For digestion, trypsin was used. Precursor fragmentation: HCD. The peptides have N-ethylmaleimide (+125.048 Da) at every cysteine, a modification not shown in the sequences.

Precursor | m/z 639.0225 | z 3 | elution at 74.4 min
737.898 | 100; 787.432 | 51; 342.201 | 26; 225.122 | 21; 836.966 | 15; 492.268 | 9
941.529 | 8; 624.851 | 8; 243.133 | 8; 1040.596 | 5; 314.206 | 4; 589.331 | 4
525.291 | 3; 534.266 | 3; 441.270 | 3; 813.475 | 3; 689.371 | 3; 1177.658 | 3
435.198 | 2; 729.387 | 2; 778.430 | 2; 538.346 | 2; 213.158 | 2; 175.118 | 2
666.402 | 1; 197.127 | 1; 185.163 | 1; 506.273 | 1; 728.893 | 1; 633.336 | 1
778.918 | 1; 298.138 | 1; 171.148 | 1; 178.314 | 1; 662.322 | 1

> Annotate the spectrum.
y12++ = 737.898, y13++ = 787.432, b3+ = 342.201, b2-H2O+ = 225.122, y14++ = 836.966, y7+ = 941.529, y10++ = 624.851, b2+ = 243.133, y8+ = 1040.596, a3+ = 314.206, y9++ = 589.331, y13+++ = 525.291, internal PEAHV = 534.266, b4+ = 441.270, y6+ = 813.475, y9+ = 1177.658, internal PEAH = 435.198, y12-NH3++ = 729.387, y13-H2O++ = 778.430, y4+ = 538.346, internal LV = 213.158, y1+ = 175.118, y5+ = 666.402, internal VP = 197.127, internal LV-CO = 185.163, y12-H2O++ = 728.893, y13-NH3++ = 778.918, internal PEA = 298.138, internal PEAHVQ = 662.322

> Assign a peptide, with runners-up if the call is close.
[+42.0106]-SLVVPEAHVQFQHILR
Probability: 0.99